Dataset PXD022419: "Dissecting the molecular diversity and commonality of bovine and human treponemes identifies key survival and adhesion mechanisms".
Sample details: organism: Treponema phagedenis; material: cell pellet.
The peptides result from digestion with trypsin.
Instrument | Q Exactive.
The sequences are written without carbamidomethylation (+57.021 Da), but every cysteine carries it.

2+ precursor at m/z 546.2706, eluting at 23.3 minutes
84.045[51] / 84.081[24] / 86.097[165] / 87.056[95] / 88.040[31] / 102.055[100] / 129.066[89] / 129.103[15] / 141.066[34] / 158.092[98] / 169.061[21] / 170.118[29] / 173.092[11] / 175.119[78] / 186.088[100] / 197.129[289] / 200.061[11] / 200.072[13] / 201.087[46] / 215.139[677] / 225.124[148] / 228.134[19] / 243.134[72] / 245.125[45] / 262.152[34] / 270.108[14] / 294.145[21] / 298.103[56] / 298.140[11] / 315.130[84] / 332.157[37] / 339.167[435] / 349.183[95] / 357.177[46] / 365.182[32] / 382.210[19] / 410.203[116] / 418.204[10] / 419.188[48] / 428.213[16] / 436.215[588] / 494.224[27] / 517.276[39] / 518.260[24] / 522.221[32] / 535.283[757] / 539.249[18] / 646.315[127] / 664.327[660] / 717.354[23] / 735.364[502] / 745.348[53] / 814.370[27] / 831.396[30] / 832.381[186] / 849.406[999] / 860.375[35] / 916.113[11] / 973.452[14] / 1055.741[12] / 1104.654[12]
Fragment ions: {"y(1)": 175.119, "y(2)": 262.152, "y(3)": 349.183, "y(4)": 436.215, "y(5)": 535.283, "y(6)": 664.327, "y(7)": 735.364, "y(8)": 849.406, "b(2)": 243.134, "b(3)": 357.177, "b(4)": 428.213, "y(1)-NH3": 158.092, "y(2)-NH3": 245.125, "y(3)-NH3": 332.157, "y(4)-H2O": 418.204, "y(4)-NH3": 419.188, "y(5)-H2O": 517.276, "y(5)-NH3": 518.260, "y(6)-H2O": 646.315, "y(7)-H2O": 717.354, "y(8)-H2O": 831.396, "y(8)-NH3": 832.381, "b(2)-H2O": 225.124, "b(3)-H2O": 339.167, "b(4)-H2O": 410.203, "b(5)-H2O": 539.249, "a(1)": 102.055, "a(2)": 215.139, "AE-CO internal": 173.092, "NA internal": 186.088, "AE internal": 201.087, "IN internal": 228.134, "NAE internal": 315.130, "imm E-H2O": 84.045, "imm L/I": 86.097, "imm N": 87.056}
Suggested sequence: EINAEVSSSR (confidence 99%)
Modified residues: none
Calculated monoisotopic mass: 1090.5255 Da